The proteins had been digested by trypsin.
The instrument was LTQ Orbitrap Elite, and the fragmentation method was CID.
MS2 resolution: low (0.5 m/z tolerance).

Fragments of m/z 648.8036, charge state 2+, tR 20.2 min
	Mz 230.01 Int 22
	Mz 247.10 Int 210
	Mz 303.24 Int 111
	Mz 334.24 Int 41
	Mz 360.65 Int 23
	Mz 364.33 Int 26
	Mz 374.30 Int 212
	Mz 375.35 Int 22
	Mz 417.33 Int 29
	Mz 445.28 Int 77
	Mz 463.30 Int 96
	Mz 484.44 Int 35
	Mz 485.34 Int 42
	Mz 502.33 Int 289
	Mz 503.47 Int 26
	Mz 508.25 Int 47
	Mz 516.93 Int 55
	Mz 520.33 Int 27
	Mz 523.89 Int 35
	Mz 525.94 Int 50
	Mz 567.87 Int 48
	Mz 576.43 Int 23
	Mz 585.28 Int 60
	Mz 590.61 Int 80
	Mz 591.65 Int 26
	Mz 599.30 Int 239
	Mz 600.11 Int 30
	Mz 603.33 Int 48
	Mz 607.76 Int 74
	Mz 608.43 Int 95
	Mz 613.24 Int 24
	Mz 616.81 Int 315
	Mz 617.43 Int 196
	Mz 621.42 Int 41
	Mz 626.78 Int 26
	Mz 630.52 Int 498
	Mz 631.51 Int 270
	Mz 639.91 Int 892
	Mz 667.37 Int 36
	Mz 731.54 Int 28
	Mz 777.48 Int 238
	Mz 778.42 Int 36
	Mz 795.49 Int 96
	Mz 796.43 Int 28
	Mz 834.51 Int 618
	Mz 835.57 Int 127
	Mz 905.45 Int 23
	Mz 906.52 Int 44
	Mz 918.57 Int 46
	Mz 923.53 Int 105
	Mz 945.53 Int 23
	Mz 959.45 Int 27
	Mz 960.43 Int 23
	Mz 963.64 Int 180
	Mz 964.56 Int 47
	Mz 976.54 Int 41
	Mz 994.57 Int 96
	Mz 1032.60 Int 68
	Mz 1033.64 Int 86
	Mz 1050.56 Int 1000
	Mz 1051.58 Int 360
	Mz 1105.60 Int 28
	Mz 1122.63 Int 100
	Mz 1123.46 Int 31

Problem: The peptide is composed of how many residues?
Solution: 11 residues long.

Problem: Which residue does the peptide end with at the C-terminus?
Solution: Arginine, R.

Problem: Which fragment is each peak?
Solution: 247.10 (b2), 303.24 (y2), 334.24 (b3), 374.30 (y3), 375.35 (y3 M+1), 445.28 (b4-H2O), 463.30 (b4), 484.44 (y4-H2O), 485.34 (y4-NH3), 502.33 (y4), 503.47 (y4 M+1), 520.33 (b5), 525.94 (y9^2), 599.30 (y10^2), 630.52 (y5), 631.51 (y5 M+1), 639.91 (parent-H2O^2), 667.37 (b6), 777.48 (y6), 795.49 (b7), 796.43 (b7 M+1), 834.51 (y7), 835.57 (y7 M+1), 905.45 (b8-H2O), 906.52 (b8-NH3), 923.53 (b8), 945.53 (y8-H2O), 963.64 (y8), 964.56 (y8 M+1), 976.54 (b9-H2O), 994.57 (b9), 1032.60 (y9-H2O), 1033.64 (y9-NH3), 1050.56 (y9), 1051.58 (y9 M+1), 1105.60 (b10-NH3), 1122.63 (b10), 1123.46 (b10 M+1)

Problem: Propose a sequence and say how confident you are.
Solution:
1. VM(+15.99)SEGFQQAQR 99%